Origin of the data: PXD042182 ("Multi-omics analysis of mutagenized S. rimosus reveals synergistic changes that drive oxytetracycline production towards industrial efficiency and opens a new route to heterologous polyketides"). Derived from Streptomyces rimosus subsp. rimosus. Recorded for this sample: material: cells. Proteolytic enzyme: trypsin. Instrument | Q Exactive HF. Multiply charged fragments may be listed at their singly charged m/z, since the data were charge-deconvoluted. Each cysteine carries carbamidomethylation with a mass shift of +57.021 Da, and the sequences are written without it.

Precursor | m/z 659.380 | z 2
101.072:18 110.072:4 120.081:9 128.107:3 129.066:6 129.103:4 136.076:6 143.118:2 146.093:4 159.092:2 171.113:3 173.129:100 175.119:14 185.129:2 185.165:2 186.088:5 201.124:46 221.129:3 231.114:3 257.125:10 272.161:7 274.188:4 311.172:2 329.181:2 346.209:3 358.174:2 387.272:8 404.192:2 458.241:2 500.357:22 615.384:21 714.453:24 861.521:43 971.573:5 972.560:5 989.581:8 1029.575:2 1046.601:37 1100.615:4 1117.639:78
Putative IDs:
  TVAGQFVDILVR (99%)
Chemical formula: C60H100N16O17
Share of listed intensity explained: 92%
Backbone bonds with an ion: 10 of 11
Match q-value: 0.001
From protein: Pyruvate dehydrogenase (Ubiquinone) (poxB, A0ABY3YVT6)
Protein positions: 5-16
Observed mass: 1316.745 Da
Specificity: one end was not made by the enzyme
What each peak is:
a2	173.129
y10	1117.639
b2	201.124
y7	861.521
y9	1046.601
y6	714.453
y4	500.357
y5	615.384
immonium Q	101.072
y1	175.119
int. AGQ	257.125
immonium F	120.081
y8	989.581
y3	387.272
b3	272.161
int. AG	129.066
int. GQ	186.088
y8-NH3	972.560
y8-H2O	971.573
y2	274.188
y10-NH3	1100.615
int. VA	171.113
b4	329.181
y9-NH3	1029.575
int. AGQF	404.192
b4-H2O	311.172
int. VA-CO	143.118